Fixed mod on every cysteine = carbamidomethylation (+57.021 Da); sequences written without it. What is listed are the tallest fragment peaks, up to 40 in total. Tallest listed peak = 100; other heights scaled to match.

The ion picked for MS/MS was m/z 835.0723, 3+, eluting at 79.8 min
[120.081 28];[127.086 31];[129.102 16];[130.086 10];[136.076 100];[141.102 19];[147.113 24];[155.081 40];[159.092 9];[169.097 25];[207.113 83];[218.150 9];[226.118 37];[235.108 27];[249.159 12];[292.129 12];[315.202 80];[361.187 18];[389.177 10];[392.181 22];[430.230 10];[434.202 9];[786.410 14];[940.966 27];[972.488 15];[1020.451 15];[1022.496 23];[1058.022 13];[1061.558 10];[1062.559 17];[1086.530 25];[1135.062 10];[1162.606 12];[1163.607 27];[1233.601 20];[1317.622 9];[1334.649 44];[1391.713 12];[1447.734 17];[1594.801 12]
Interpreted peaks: y1 +K (147.113); y2 +A (218.150); y3 +P (315.202); y4 +D (430.230); y7 +NNK (786.410); y8 +W (972.488); y9 +N (1086.530); y10 +F (1233.601); y11 +T (1334.649); y12 +I (1447.734); y13 +F (1594.801); y16^2 +GTQ (940.966); y17^2 +Y (1022.496); y18^2 +A (1058.022); y20^2 +GP (1135.062); b2 +AY (235.108); b3 +G (292.129); b4 +P (389.177); y1-H2O (129.102); y1-NH3 (130.086); y11-NH3 (1317.622); a2 (207.113); a4 (361.187); int. GP-CO (127.086); int. PA-CO (141.102); int. GP (155.081); int. PA (169.097); int. GPA (226.118); int. GTQF (434.202); immonium F (120.081); immonium Y (136.076); immonium W (159.092)
Possible identities:
1) AYGPAYGTQFITFNWNNKDPAK (almost certain)
Chemical formula: C117H163N29O33; Explained intensity: 87%; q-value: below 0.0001; Observed mass: 2502.195 Da; Cleavage: one end was not made by the enzyme

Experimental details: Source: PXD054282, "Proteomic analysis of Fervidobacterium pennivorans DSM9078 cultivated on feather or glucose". In terms of species, the sample is from Fervidobacterium pennivorans DSM 9078. Proteins were extracted by bead-beating, briefly run into SDS-PAGE as a single band, alkylated and digested with trypsin. Peptides were analysed on an Orbitrap Exploris 480 in data-dependent mode and quantified by spectral counting. Sample conditions: strain: DSM 9078; genome: CP003260. The sample was digested using trypsin. Which instrument? Orbitrap Exploris 480.